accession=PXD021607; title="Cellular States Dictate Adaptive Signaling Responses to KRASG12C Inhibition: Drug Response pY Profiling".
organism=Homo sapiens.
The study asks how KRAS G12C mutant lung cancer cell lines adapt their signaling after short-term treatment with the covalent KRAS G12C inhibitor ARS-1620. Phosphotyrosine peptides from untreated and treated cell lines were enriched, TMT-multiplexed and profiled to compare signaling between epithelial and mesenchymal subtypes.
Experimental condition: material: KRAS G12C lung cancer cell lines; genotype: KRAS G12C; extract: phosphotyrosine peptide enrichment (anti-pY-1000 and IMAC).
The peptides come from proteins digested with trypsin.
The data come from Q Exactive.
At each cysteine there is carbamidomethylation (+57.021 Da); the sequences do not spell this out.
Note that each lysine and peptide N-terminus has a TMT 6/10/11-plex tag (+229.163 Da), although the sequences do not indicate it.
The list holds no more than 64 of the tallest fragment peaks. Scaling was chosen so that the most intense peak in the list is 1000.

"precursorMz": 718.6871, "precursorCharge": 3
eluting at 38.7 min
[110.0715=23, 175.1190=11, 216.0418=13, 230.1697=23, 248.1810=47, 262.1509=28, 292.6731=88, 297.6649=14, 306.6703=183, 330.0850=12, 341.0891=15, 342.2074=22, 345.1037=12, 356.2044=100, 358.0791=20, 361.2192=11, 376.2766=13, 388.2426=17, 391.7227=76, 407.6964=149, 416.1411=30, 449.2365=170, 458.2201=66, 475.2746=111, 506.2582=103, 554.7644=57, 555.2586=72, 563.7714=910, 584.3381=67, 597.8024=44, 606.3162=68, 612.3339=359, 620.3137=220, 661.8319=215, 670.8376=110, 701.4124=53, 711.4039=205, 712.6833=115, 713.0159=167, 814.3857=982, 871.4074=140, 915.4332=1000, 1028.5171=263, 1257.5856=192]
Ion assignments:
175.1190 → y1 +R
262.1509 → y2 +S
361.2192 → y3 +V
814.3857 → y6 +PY(ph)L
407.6964 → y6^2+
915.4332 → y7 +T
458.2201 → y7^2+
1028.5171 → y8 +I
1257.5856 → y10 +ND
388.2426 → b2 +SA
475.2746 → b3 +S
612.3339 → b4 +H
306.6703 → b4^2+
711.4039 → b5 +V
356.2044 → b5^2+
391.7227 → b6^2+ +A
449.2365 → b7^2+ +D
506.2582 → b8^2+ +N
563.7714 → b9^2+ +D
620.3137 → b10^2+ +I
670.8376 → b11^2+ +T
297.6649 → b4-18^2+
554.7644 → b9-18^2+
555.2586 → b9-17^2+
661.8319 → b11-18^2+
584.3381 → a4
712.6833 → parent-18^3+
713.0159 → parent-17^3+
341.0891 → internal PY(ph)
345.1037 → internal DND
416.1411 → internal ADND
110.0715 → imm(H)
216.0418 → imm(Y(ph))
230.1697 → whole tag
First choice: SASHVADNDITPY(ph)LVSR
Probability: 0.99
Lower-ranked matches: n/a
Modifications: phosphorylation on Y13; Formula: C87[13C]4H146N24[15N]O33P; Monoisotopic mass: 2153.0357 Da; Error: +1.7 ppm; Cleavages seen: 13 of 16; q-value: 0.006; Protein: Serine/threonine-protein kinase PRP4 homolog (PRP4K, Q13523); Residues: 837-853; Taxon: Homo sapiens; Neutral mass: 2153.039 Da; Residues the ladder does not order: S1-A2, P12-L14